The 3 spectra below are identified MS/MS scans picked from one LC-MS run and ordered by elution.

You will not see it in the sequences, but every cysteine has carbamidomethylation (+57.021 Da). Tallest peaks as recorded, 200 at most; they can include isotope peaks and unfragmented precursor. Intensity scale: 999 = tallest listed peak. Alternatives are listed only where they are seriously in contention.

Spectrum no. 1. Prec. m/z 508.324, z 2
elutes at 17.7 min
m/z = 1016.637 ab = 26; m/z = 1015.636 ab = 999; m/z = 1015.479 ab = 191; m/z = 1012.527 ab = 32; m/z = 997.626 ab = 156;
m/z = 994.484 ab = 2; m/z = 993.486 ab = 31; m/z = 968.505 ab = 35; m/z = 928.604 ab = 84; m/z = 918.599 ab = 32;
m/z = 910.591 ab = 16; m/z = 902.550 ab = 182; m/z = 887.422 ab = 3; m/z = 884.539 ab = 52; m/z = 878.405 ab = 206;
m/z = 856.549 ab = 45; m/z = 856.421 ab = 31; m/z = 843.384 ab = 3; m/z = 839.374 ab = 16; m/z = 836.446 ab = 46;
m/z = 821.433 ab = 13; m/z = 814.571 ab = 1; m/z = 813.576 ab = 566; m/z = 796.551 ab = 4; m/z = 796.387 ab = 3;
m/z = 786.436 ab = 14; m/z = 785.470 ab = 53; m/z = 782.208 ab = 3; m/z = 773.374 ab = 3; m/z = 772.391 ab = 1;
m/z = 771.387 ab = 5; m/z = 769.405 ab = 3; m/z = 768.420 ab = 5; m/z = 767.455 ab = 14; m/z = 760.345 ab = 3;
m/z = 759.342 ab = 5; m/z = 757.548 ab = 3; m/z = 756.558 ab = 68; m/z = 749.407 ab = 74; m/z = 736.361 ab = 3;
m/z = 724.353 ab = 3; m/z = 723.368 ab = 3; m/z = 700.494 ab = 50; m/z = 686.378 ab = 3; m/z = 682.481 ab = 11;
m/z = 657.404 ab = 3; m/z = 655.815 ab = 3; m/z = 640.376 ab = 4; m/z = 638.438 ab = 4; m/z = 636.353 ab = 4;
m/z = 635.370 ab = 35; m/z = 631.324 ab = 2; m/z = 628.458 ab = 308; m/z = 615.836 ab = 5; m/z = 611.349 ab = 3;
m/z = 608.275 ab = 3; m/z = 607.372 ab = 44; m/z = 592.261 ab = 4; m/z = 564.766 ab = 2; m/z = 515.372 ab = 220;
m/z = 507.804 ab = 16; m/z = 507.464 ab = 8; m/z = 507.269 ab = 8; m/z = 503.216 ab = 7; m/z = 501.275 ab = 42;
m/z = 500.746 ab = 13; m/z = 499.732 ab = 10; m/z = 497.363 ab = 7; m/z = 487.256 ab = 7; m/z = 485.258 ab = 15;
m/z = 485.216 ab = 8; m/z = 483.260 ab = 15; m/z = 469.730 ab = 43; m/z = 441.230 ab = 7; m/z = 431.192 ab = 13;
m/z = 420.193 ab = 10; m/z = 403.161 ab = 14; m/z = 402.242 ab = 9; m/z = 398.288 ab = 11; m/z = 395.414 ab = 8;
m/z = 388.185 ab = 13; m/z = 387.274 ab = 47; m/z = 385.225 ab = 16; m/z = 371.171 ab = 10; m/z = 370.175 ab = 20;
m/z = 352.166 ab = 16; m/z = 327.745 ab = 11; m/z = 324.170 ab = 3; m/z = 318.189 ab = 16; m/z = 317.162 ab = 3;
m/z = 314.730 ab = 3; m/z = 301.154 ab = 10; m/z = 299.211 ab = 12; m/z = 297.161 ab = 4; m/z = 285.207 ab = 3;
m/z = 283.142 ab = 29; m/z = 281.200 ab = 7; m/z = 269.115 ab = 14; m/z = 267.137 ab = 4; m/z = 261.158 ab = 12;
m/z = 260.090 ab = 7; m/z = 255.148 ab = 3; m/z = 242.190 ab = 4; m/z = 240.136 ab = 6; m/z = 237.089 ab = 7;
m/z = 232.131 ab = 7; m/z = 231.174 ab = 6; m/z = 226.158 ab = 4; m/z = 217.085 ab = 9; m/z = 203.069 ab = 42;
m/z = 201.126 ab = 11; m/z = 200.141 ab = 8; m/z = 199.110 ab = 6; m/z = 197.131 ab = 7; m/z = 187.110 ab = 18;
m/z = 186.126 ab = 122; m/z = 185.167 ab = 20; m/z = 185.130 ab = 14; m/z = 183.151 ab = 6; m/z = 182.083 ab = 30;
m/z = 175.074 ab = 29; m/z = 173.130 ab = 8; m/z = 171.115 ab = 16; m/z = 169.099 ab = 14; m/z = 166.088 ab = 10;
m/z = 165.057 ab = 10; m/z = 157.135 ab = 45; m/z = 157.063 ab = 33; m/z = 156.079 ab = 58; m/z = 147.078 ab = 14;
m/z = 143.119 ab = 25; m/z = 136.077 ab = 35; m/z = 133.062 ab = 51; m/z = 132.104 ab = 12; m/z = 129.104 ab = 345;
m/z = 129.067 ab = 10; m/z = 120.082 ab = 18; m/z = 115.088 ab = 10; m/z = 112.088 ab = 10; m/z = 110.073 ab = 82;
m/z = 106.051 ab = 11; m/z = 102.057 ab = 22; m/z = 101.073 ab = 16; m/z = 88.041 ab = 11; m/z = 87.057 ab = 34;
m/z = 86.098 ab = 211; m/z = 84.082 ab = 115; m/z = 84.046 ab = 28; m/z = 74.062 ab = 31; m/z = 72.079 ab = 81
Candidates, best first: {"SDGKIKRVL": 0.99}
Modifications: none
Molecular formula: C44H82N14O13
Observed mass: 1014.633 Da
Order not fixed by the main ion series: none
Fragment annotation:
84.082: imm K-NH3
86.098: imm L/I
88.041: imm D
112.088: imm R-NH3
132.104: y1
175.074: a2
203.069: b2
231.174: y2
260.090: b3
299.211: internal GKI
301.154: internal DGK
314.730: y5 2+
370.175: b4-H2O
387.274: y3
388.185: b4
483.260: b5-H2O
497.363: y4-H2O
501.275: b5
515.372: y4
628.458: y5
756.558: y6
767.455: b7-H2O
785.470: b7
796.551: y7-NH3
813.576: y7
856.549: a8
884.539: b8
910.591: y8-H2O
928.604: y8
1015.636: precursor
1016.637: precursor isotope

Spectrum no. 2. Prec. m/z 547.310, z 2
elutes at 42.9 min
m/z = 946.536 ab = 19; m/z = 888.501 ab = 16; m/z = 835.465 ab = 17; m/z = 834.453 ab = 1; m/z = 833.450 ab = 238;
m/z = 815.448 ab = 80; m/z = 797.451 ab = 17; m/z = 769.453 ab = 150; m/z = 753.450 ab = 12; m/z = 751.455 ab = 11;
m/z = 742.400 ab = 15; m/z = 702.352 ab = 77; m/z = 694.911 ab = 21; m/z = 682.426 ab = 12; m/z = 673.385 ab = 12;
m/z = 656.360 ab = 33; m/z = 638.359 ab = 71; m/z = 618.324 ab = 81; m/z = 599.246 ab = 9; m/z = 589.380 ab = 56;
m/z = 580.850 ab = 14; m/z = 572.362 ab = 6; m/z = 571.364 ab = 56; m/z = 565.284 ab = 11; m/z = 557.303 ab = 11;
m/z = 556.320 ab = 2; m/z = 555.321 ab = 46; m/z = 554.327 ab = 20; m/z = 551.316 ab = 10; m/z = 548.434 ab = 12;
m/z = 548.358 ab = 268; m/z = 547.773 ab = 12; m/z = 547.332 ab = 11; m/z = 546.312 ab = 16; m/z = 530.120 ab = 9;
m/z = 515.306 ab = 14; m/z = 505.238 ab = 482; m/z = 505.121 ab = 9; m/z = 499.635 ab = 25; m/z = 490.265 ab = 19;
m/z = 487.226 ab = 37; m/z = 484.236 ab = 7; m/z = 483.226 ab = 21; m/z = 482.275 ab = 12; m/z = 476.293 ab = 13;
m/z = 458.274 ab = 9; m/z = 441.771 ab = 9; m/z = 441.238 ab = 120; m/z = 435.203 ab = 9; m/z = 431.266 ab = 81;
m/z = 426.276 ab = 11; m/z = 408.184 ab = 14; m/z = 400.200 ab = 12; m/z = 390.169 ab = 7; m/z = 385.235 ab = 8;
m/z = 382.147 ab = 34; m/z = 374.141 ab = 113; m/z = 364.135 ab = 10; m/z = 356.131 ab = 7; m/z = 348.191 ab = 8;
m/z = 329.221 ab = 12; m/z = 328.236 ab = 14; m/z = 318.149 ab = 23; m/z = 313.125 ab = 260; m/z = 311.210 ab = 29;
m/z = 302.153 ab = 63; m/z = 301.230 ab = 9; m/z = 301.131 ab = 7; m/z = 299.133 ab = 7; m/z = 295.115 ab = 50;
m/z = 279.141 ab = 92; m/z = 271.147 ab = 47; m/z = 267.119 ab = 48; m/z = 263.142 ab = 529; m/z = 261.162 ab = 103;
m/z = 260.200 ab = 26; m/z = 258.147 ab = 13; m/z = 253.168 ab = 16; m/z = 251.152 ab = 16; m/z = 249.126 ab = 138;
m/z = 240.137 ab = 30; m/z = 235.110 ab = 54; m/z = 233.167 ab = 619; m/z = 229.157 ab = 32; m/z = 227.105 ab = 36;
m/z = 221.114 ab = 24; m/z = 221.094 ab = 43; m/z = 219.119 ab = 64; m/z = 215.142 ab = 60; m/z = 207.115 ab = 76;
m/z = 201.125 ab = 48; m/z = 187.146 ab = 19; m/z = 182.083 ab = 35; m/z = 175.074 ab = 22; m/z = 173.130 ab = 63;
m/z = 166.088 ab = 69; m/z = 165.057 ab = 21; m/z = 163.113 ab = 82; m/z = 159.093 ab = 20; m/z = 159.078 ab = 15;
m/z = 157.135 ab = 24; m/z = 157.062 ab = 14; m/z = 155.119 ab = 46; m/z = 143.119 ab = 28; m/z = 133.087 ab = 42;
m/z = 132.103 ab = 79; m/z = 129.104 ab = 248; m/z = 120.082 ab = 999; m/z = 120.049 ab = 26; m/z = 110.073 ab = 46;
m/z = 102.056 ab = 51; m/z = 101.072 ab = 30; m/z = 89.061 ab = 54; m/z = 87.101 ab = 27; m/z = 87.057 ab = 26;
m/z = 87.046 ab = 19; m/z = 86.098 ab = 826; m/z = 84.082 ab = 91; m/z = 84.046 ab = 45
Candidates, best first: {"FLSKLPEM[Oxidation]L": 0.99}
Modifications: oxidation on M8
Molecular formula: C51H84N10O14S
Observed mass: 1092.605 Da
Order not fixed by the main ion series: none
Fragment annotation:
84.046: imm E-H2O
84.082: imm K-NH3
86.098: imm L/I
87.101: imm L/I isotope
102.056: imm E
120.082: imm F
132.103: y1
173.130: internal LS-CO
201.125: internal LS
215.142: y2-CH4SO
227.105: internal PE
233.167: a2
261.162: b2
279.141: y2
311.210: internal LSK-H2O
329.221: internal LSK
348.191: b3
356.131: internal PEM[Oxidation]-H2O
374.141: internal PEM[Oxidation]
390.169: y3-H2O
408.184: y3
426.276: internal SKLP
441.238: y4-CH4SO
476.293: b4
487.226: y4-H2O
505.238: y4
515.306: precursor-CH4SO 2+
554.327: y5-CH4SO
571.364: b5-H2O
572.362: b5-H2O isotope
589.380: b5
618.324: y5
682.426: y6-CH4SO
769.453: y7-CH4SO
815.448: y7-H2O
833.450: y7
834.453: y7 isotope
946.536: y8

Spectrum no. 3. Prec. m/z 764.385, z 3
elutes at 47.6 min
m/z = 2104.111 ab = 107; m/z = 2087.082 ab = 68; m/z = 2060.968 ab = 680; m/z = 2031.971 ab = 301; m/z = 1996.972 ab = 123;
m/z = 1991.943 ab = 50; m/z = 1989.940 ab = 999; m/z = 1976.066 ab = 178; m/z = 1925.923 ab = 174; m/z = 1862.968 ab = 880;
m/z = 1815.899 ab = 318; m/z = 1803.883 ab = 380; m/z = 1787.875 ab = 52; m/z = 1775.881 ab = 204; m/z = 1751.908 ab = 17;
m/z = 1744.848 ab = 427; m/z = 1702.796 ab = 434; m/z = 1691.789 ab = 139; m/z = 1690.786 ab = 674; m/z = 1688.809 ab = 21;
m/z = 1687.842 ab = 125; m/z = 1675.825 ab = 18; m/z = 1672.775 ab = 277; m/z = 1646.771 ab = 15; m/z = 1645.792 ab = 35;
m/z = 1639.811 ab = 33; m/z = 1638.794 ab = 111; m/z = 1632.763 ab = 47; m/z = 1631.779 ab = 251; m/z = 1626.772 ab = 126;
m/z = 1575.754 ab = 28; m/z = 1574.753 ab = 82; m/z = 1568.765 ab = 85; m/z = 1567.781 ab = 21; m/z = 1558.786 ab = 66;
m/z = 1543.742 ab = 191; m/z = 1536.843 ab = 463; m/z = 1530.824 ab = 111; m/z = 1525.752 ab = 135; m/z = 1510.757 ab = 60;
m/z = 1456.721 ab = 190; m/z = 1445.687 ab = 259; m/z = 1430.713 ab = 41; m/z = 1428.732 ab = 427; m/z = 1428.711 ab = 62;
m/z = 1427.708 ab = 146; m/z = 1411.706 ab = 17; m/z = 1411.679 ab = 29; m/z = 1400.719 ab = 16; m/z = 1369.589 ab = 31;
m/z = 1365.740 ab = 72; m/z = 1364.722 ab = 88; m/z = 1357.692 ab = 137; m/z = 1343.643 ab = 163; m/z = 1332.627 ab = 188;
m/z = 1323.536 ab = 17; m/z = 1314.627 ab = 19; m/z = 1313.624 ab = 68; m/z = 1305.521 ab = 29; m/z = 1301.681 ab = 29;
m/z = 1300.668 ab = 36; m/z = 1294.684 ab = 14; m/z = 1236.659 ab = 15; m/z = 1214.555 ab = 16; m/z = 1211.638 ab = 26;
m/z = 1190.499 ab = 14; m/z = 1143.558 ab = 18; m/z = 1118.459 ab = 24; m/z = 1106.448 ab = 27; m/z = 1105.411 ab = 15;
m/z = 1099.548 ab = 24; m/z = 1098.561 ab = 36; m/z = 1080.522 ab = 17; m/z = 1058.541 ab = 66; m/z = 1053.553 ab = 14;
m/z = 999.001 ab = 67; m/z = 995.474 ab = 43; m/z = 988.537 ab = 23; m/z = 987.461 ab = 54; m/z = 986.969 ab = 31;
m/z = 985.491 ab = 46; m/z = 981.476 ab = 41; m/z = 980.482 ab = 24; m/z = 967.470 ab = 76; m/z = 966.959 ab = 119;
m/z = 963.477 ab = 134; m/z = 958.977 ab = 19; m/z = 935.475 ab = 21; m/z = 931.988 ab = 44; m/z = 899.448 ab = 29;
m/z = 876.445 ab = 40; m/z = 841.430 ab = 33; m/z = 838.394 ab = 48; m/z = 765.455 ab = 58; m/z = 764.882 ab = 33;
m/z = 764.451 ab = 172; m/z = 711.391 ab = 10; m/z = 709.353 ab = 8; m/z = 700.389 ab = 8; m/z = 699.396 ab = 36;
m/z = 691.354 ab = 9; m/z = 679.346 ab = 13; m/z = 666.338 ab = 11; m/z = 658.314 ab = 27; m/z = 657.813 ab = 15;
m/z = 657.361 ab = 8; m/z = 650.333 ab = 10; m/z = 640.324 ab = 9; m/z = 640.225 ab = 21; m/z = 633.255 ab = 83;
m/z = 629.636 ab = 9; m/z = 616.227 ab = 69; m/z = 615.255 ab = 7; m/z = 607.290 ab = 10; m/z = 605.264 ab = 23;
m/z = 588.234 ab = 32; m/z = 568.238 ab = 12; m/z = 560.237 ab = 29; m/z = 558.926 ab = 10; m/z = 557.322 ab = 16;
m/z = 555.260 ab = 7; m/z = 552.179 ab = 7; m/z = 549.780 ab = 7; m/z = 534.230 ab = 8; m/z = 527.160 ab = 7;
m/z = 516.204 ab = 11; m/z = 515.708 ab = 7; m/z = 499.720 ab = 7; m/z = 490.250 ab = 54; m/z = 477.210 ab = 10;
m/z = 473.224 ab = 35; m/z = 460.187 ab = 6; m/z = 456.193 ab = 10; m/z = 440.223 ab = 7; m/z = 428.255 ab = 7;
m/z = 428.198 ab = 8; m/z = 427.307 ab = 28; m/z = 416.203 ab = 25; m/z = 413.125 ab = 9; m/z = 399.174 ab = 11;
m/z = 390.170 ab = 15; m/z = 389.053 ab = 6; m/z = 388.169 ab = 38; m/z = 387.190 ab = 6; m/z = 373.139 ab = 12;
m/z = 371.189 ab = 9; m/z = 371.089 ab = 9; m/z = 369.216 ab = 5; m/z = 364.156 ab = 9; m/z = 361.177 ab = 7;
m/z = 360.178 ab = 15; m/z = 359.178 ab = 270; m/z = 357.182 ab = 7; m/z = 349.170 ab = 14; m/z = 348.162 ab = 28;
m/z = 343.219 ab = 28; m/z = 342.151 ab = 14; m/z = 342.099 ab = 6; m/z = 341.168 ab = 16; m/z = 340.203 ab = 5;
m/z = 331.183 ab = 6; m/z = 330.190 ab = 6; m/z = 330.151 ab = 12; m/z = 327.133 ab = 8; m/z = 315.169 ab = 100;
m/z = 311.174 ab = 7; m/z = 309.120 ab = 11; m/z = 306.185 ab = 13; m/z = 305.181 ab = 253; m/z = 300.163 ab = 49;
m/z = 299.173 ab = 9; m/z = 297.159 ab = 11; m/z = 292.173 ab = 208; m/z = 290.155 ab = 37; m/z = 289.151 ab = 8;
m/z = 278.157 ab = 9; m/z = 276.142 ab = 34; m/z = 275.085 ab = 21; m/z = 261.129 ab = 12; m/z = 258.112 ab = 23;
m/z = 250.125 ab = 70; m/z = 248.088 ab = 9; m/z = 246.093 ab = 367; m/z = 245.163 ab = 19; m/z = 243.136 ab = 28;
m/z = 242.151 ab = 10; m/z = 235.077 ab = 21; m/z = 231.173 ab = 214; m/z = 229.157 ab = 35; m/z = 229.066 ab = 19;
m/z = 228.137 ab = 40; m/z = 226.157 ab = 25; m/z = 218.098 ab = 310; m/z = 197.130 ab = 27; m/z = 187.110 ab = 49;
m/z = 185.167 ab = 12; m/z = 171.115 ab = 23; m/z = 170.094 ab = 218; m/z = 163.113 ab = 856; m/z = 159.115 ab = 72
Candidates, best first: {"NMLGGCPKERAEISM[Oxidation]LEGAVL": 0.99}
Modifications: oxidation on M15
Molecular formula: C95H163N27O32S3
Observed mass: 2290.133 Da
Order not fixed by the main ion series: N1-M2, P7-R10, A11-E12
Fragment annotation:
218.098: a2
228.137: internal LGG
229.066: b2-NH3
231.173: y2
246.093: b2
258.112: internal EGA
275.085: internal GGC
330.151: internal ISM[Oxidation]-H2O
331.183: a3
341.168: b3-H2O
342.151: b3-NH3
348.162: internal ISM[Oxidation]
357.182: internal EGAV
359.178: b3
360.178: b3 isotope
361.177: b3 2nd isotope
388.169: internal LGGC
390.170: internal M[Oxidation]LE
399.174: b4-NH3
416.203: b4
456.193: b5-NH3
473.224: b5
477.210: internal EISM[Oxidation]
605.264: a6
616.227: b6-NH3
633.255: b6
711.391: internal PKERAE
966.959: b17 2+
986.969: b18-NH3 2+
995.474: b18 2+
1080.522: b20 2+
1143.558: b10
1343.643: b12
1428.732: a13
1456.721: b13
1525.752: b14-H2O
1543.742: b14
1672.775: b15-H2O
1690.786: b15
1691.789: b15 isotope
1775.881: a16
1803.883: b16
1989.940: b18
1996.972: b19-CH4SO
2060.968: b19

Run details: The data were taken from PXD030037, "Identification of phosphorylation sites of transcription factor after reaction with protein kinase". Sample origin: Malus domestica. The study asks whether the apple kinase MdMPK4 phosphorylates the transcription factor MdERF17, which contributes to chlorophyll degradation in fruit peel. An in vitro kinase assay was run and the reaction product was analysed by LC-MS/MS to map phosphorylation sites. Sample details: extract: in-gel chymotrypsin digest. Digestion: chymotrypsin. For these measurements the instrument was Q Exactive.